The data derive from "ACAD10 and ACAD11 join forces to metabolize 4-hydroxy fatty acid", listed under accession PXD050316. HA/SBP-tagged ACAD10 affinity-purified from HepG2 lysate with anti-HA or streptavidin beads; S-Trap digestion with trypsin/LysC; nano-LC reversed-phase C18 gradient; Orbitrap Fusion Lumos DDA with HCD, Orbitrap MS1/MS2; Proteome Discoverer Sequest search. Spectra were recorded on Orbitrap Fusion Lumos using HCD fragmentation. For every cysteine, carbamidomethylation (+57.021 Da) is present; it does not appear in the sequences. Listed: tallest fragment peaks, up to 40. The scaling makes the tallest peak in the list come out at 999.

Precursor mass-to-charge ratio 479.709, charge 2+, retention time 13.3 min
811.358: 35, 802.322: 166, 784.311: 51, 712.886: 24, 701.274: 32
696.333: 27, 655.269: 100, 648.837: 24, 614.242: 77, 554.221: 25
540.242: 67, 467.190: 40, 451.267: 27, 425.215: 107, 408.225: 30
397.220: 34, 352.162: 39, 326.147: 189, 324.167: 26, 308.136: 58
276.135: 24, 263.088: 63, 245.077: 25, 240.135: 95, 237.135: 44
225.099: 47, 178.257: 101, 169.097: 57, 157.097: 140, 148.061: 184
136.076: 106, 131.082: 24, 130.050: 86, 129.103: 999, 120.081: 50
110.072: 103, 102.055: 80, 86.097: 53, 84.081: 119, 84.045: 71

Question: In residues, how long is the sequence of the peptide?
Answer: Residue count: 9.

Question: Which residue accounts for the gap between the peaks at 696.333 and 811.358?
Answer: Observed 115.025, residue mass 115.027, matched to aspartate (D).

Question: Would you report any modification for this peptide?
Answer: Modifications to report: none.

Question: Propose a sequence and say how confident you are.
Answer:
* GVTSHVDDE	99%

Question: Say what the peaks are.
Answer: 84.045 imm(E-H2O) | 102.055 imm(E) | 110.072 imm(H) | 129.103 a2 | 130.050 y1-H2O | 148.061 y1 | 157.097 b2 | 225.099 SH internal | 237.135 HV internal | 240.135 b3-H2O | 245.077 y2-H2O | 263.088 y2 | 308.136 TSH-H2O internal | 324.167 SHV internal | 326.147 TSH internal | 352.162 HVD internal | 425.215 VTSH internal | 467.190 HVDD internal | 614.242 y5 | 696.333 b7 | 701.274 y6 | 784.311 y7-H2O | 802.322 y7 | 811.358 b8

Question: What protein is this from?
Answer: U3 small nucleolar ribonucleoprotein protein IMP4 (IMP4, Q96G21), residues 66 to 74.

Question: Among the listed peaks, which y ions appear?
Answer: y1, y2, y5, y6 and y7.

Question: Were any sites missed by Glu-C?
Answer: It has none.

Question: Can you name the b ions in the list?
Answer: b2, b7 and b8.